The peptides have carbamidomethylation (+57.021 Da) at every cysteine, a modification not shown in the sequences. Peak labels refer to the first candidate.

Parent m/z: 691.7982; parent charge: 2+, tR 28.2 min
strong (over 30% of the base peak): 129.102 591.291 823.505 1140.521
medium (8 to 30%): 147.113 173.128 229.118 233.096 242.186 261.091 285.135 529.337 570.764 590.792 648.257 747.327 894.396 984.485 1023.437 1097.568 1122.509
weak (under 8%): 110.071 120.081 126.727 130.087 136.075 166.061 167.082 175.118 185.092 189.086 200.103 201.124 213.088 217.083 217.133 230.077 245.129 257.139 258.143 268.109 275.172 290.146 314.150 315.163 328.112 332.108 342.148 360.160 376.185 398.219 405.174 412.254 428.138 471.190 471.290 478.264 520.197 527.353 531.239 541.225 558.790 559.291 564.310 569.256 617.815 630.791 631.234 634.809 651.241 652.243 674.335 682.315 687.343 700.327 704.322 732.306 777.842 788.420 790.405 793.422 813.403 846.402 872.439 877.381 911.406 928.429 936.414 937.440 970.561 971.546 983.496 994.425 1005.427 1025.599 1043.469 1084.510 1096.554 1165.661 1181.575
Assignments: 175.118 y1; 290.146 y2; 405.174 y3; 520.197 y4; 648.257 y5; 747.327 y6; 894.396 y7; 1023.437 y8; 1122.509 y9; 261.091 b2; 360.160 b3; 631.234 y5-NH3; 1005.427 y8-H2O; 342.148 b3-H2O; 471.190 b4-H2O; 233.096 a2; 376.185 int VEF; 120.081 imm. F
Best hit: EMVEFVQDDDR (prob. 0.99)
Molecular formula: C57H87N15O23S; Calculated monoisotopic mass: 1381.5820 Da; Bonds covered: 9 of 10; Measured neutral mass: 1381.582 Da; Order not shown by the fragments: E1-M2

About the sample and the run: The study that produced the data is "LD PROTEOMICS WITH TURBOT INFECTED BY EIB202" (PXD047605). Material from Scophthalmus maximus was analysed. Sample conditions: material: liver lipid droplets; time: 48 hours post-injection; treatment: PBS injection (control). Protease: trypsin. Instrument: Q Exactive HF, HCD.